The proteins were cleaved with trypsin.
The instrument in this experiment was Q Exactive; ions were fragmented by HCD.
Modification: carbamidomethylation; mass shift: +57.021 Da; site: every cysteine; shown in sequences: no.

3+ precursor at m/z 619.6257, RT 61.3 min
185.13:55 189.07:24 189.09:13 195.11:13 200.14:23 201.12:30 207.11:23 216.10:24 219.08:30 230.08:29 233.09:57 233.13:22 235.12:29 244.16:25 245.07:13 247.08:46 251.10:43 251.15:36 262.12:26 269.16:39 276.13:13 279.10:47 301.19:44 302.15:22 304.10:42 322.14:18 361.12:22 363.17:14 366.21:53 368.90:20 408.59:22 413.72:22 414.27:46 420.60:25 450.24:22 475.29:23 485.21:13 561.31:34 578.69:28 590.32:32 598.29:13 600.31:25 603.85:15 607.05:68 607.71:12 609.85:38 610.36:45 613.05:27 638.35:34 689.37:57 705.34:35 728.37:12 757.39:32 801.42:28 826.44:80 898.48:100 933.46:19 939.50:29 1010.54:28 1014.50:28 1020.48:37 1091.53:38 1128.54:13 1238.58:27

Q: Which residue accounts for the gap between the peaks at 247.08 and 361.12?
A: Gap: 114.04 | Match: asparagine (N) | Residue mass: 114.04

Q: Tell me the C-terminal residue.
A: R (arginine).

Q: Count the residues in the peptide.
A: The peptide has 15 residues.

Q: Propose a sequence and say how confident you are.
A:
1. MDNIDEEALHQIWSR (confidence 0.99)

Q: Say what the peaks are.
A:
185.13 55 ?
189.07 24 ?
189.09 13 ?
195.11 13 ?
200.14 23 ?
201.12 30 ?
207.11 23 ?
216.10 24 ?
219.08 30 a2+
230.08 29 ?
233.09 57 ?
233.13 22 ?
235.12 29 ?
244.16 25 ?
245.07 13 ?
247.08 46 b2+
251.10 43 ?
251.15 36 ?
262.12 26 ?
269.16 39 ?
276.13 13 ?
279.10 47 ?
301.19 44 ?
302.15 22 ?
304.10 42 ?
322.14 18 ?
361.12 22 b3+
363.17 14 ?
366.21 53 ?
368.90 20 ?
408.59 22 ?
413.72 22 y6++
414.27 46 ?
420.60 25 ?
450.24 22 ?
475.29 23 ?
485.21 13 ?
561.31 34 y4+
578.69 28 ?
590.32 32 ?
598.29 13 ?
600.31 25 ?
603.85 15 ?
607.05 68 ?
607.71 12 ?
609.85 38 ?
610.36 45 ?
613.05 27 ?
638.35 34 ?
689.37 57 y5+
705.34 35 ?
728.37 12 ?
757.39 32 ?
801.42 28 ?
826.44 80 y6+
898.48 100 ?
933.46 19 ?
939.50 29 y7+
1010.54 28 y8+
1014.50 28 ?
1020.48 37 ?
1091.53 38 ?
1128.54 13 ?
1238.58 27 ?

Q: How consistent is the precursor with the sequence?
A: Theory gives m/z 619.6247; the error is then +1.6 ppm.

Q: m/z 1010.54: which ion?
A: m/z 1010.54: y8+, the last 8 residues (ALHQIWSR), charge 1+.

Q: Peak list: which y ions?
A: y4, y5, y6, y7 and y8.